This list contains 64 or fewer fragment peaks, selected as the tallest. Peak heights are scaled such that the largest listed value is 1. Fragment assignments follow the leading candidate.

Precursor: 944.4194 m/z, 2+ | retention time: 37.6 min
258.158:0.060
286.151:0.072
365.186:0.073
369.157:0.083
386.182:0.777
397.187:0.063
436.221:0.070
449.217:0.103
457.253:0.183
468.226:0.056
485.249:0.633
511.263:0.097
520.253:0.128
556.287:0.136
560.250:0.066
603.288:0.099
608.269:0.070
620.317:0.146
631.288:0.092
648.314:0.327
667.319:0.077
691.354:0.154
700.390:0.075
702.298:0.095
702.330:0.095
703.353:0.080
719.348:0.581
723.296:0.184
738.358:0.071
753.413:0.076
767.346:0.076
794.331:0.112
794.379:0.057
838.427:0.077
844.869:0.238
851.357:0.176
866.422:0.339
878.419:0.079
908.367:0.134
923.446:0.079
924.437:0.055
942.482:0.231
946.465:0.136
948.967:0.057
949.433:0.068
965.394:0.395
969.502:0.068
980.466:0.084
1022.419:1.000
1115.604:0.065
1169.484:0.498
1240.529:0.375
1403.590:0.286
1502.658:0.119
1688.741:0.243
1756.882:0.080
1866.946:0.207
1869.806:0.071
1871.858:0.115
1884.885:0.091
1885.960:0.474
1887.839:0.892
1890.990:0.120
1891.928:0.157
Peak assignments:
* 365.186 = y3
* 436.221 = y4
* 608.269 = y6
* 723.296 = y7
* 794.331 = y8
* 851.357 = y9
* 908.367 = y10
* 965.394 = y11
* 1022.419 = y12
* 1169.484 = y13
* 1240.529 = y14
* 1403.590 = y15
* 702.298 = y15++
* 1502.658 = y16
* 1688.741 = y17
* 844.869 = y17++
* 386.182 = b3
* 485.249 = b4
* 648.314 = b5
* 719.348 = b6
* 866.422 = b7
* 923.446 = b8
* 980.466 = b9
* 369.157 = b3-NH3
* 468.226 = b4-NH3
* 631.288 = b5-NH3
* 702.330 = b6-NH3
* 457.253 = a4
* 620.317 = a5
* 691.354 = a6
* 838.427 = a7
* 1887.839 = p
* 449.217 = internal-WVY
* 520.253 = internal-WVYA
Likeliest peptide: AQWVYAFGGGGADGDASMK (0.99)
PTMs: none; Bond coverage: 14 of 18; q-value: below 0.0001; Protein match: Pyruvate, phosphate dikinase (CCNA_01538, A0A0H3C7L8); Taxon: Caulobacter vibrioides; Precursor neutral mass: 1886.824 Da; Order not fixed by the main ion series: A1-Q2, G14-D15, S17-K19

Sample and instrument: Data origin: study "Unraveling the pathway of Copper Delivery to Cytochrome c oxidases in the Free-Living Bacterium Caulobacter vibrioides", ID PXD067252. The sample is from Caulobacter vibrioides NA1000. Sample details: strain: NA1000; material: whole cells. The proteins underwent trypsin digestion. The instrument in this experiment was timsTOF Pro.